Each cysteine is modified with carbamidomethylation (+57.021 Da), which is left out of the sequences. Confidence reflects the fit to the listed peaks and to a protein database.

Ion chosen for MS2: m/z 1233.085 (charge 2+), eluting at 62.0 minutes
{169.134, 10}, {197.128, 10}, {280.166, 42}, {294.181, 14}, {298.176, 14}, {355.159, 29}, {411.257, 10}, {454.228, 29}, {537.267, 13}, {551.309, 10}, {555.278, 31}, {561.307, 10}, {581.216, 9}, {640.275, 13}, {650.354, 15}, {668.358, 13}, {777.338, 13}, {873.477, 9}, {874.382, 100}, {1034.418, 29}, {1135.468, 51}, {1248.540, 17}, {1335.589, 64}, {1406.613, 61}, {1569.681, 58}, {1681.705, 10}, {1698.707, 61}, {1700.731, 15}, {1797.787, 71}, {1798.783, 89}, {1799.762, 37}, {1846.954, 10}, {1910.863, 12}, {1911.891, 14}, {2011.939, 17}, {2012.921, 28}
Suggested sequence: ADAPVTIVEYASLTCPHCADFK
Estimated confidence: firm, 98%
Mods: only the fixed ones | Chemical formula: C108H165N27O35S2 | Calculated mass: 2464.1403 Da | Bond coverage: 15 of 21 | From protein: Twin-arginine translocation signal domain protein (BruAb1_0518, Q57EM5) | Measured neutral mass: 2464.155 Da | Residues the ladder does not order: A1-P4, C18-D20, F21-K22
Ion assignments:
- internal-PV-CO, 169.134
- internal-PV, 197.128
- internal-PVT-H2O, 280.166
- y2, 294.181
- internal-PVT, 298.176
- b4, 355.159
- internal-PVTI, 411.257
- b5, 454.228
- b6-H2O, 537.267
- b6, 555.278
- internal-PHCAD, 581.216
- y5, 640.275
- b7-H2O, 650.354
- b7, 668.358
- y6, 777.338
- y7, 874.382
- y8, 1034.418
- y9, 1135.468
- y10, 1248.540
- y11, 1335.589
- y12, 1406.613
- y13, 1569.681
- y14-NH3, 1681.705
- y14, 1698.707
- y15, 1797.787
- y15 M+1, 1798.783
- y16, 1910.863
- y17, 2011.939

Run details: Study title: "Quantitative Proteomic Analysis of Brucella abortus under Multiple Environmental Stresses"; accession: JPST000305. Biological source: Brucella abortus. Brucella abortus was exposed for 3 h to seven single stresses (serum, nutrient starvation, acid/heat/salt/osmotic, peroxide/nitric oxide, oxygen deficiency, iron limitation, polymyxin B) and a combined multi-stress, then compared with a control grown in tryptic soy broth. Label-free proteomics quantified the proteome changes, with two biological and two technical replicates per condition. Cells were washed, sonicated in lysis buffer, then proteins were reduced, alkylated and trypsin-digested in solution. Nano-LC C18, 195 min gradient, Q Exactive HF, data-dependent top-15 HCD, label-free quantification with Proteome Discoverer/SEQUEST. Conditions of this sample: strain: 104-M; material: cells. The protein sample was treated with trypsin for digestion.